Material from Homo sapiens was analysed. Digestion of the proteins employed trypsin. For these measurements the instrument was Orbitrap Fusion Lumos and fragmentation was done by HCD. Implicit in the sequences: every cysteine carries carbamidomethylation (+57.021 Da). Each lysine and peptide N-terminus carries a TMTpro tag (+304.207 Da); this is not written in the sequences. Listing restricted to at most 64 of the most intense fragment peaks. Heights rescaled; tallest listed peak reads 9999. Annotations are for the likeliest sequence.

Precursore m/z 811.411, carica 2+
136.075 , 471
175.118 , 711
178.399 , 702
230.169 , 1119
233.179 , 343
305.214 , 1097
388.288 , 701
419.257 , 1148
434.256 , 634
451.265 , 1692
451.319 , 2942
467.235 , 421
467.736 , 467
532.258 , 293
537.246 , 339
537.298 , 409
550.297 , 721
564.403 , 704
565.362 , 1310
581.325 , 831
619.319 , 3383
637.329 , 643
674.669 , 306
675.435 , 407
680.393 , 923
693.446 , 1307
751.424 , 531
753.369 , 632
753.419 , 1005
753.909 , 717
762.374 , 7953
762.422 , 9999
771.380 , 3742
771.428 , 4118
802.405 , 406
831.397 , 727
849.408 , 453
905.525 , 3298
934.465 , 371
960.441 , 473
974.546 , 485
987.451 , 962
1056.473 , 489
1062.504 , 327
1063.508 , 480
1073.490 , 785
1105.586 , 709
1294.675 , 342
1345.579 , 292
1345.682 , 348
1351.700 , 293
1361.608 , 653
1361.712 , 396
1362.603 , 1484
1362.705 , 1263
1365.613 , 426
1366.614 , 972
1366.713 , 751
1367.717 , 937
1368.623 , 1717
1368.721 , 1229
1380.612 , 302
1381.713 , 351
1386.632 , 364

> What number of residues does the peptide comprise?
The peptide is 8 residues long.

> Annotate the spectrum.
451.32 = y1, 564.40 = y2, 693.45 = y3, 905.53 = y5, 419.26 = b1, 550.30 = b2, 675.44 = y3-H2O, 974.55 = y6-H3PO4, 1105.59 = y7-H3PO4, 619.32 = b3-H3PO4, 831.40 = b5-H3PO4, 960.44 = b6-H3PO4, 762.42 = parent-H3PO4²⁺, 802.41 = parent-H2O²⁺, 305.21 = tag ion

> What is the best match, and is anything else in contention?
NMS(ph)PDEIK (confidence 99%)

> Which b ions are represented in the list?
b1 and b2.

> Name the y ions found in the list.
y1, y2, y3 and y5.